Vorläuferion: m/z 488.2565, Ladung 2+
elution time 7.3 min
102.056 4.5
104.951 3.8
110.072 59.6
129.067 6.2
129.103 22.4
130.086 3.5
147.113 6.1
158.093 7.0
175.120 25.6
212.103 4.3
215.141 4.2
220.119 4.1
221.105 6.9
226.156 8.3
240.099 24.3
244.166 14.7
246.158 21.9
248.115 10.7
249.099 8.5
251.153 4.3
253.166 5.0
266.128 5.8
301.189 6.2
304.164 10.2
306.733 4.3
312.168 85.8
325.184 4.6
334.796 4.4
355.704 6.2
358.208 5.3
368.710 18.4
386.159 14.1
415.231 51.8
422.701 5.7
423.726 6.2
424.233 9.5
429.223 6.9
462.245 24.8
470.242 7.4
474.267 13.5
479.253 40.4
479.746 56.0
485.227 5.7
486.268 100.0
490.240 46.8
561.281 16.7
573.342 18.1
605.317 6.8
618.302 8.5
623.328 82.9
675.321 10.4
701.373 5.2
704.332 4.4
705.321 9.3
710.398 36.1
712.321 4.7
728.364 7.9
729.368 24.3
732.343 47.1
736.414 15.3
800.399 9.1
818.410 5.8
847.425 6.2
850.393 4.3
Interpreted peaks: [(486.268, "y6"), (312.168, "y7(2+)"), (623.328, "y7"), (110.072, "immonium H"), (479.746, "precursor-NH3(2+)"), (415.231, "y5"), (732.343, "b8"), (490.240, "b4"), (479.253, "precursor-H2O(2+)"), (462.245, "a4"), (240.099, "b2"), (129.103, "y1-H2O"), (368.710, "y8(2+)"), (561.281, "b5"), (736.414, "y8"), (244.166, "y2"), (675.321, "b7"), (618.302, "b6"), (226.156, "y2-H2O"), (301.189, "y3"), (129.067, "int(AG)"), (147.113, "y1"), (266.128, "int(HAG)"), (358.208, "y4"), (325.184, "a3"), (102.056, "immonium E"), (251.153, "int(IH)"), (212.103, "a2"), (130.086, "y1-NH3")]
Proposed peptide: [Glu->pyro-Glu]-EQIHAGGGPK
Reliability: likely
Neutral mass: 974.498 Da

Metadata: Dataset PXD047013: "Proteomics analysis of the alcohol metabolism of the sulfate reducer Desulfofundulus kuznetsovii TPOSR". The sample analysed here came from Desulfofundulus sp. TPOSR. The sample: strain: TPOSR (DSM 110707); genome: GCF_011393055.1; material: cells; treatment: lactate (20 mM) as electron donor; time: mid-exponential phase. Cleaved with trypsin. Spectra from Orbitrap Exploris 480, fragmentation method HCD.